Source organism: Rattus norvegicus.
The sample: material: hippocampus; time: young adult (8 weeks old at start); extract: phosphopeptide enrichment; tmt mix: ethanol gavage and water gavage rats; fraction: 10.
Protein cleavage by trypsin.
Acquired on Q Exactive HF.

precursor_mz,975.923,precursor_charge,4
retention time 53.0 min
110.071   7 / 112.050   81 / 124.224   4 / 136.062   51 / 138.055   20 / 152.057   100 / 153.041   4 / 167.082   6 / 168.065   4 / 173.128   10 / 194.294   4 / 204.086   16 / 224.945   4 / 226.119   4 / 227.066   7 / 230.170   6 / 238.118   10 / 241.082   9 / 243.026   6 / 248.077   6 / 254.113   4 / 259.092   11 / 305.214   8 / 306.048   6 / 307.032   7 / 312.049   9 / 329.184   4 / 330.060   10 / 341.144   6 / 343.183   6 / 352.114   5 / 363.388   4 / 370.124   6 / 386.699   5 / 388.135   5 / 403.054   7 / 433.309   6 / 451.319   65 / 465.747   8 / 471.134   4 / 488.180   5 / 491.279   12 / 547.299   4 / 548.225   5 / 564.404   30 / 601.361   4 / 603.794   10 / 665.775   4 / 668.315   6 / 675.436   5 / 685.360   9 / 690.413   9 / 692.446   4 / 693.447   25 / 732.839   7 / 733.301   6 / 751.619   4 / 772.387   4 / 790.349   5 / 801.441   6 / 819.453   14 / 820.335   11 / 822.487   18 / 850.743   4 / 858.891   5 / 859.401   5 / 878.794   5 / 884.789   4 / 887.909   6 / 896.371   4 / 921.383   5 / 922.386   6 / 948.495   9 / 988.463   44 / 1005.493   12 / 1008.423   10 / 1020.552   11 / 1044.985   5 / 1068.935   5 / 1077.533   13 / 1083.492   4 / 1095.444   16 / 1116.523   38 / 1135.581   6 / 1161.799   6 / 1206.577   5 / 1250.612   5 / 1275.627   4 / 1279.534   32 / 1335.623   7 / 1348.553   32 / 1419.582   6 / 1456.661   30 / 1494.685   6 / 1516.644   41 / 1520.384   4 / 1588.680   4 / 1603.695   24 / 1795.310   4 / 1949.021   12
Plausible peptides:
* (+304.21)-AN(+0.98)GHS(+79.97)TDQPQDM(+15.99)LGNSLQAPASPSSSTSSHC(+57.02)SSR	tentative, 40%
* another sequence or form	tentative, 60%
Measured neutral mass: 3899.663 Da
Fragment ions:
110.071 → immonium H
305.214 → intact tag
343.183 → b4²⁺
491.279 → b2
548.225 → y10²⁺
685.360 → b4
733.301 → y6
820.335 → y7
921.383 → y8
922.386 → y8 M+1
1008.423 → y9
1095.444 → y10
1279.534 → y12
1348.553 → y13-H2O
1419.582 → y14-H2O
1516.644 → y15-H2O
1588.680 → y16-NH3